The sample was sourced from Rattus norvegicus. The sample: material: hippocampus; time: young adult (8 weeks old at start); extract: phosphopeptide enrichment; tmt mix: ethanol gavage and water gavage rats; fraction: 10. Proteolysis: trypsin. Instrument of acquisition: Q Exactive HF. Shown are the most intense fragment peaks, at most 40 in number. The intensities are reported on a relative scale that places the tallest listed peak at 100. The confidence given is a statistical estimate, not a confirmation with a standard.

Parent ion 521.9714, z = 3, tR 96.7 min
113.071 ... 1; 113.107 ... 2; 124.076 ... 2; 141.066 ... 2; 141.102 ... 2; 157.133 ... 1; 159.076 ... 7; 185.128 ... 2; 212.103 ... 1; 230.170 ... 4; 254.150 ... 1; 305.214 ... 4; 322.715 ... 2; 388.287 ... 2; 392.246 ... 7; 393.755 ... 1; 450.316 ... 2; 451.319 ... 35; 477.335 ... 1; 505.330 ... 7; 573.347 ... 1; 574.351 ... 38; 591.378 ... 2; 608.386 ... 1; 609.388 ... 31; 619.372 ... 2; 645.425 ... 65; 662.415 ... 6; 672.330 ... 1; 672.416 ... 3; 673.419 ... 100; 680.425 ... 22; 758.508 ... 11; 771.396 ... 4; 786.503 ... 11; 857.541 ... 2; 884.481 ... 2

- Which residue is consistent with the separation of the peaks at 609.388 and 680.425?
  The spacing comes out at 71.037. That corresponds to alanine (A), residue mass 71.037.

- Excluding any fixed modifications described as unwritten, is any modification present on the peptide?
  Yes, report a TMTpro tag on the N-terminus, phosphorylation on S3 and a TMTpro tag on K9.

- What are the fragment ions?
  451.32 [y(1) +K(+304.21)], 609.39 [y(3) +SA], 680.43 [y(4) +A], 392.25 [b(1) +(+304.21)-S], 505.33 [b(2) +L], 672.33 [b(3) +S(+79.97)], 771.40 [b(4) +V], 884.48 [b(5) +I], 591.38 [y(3)-H2O], 662.42 [y(4)-H2O], 574.35 [b(3)-H3PO4], 673.42 [b(4)-H3PO4], 786.50 [b(5)-H3PO4], 857.54 [b(6)-H3PO4], 477.34 [a(2)], 141.07 [AS-H2O internal], 157.13 [IA-CO internal], 159.08 [AS internal], 185.13 [IA internal], 305.21 [whole tag]

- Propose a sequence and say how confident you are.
  (+304.21)-SLS(+79.97)VIASAK(+304.21)
Certainty: 99%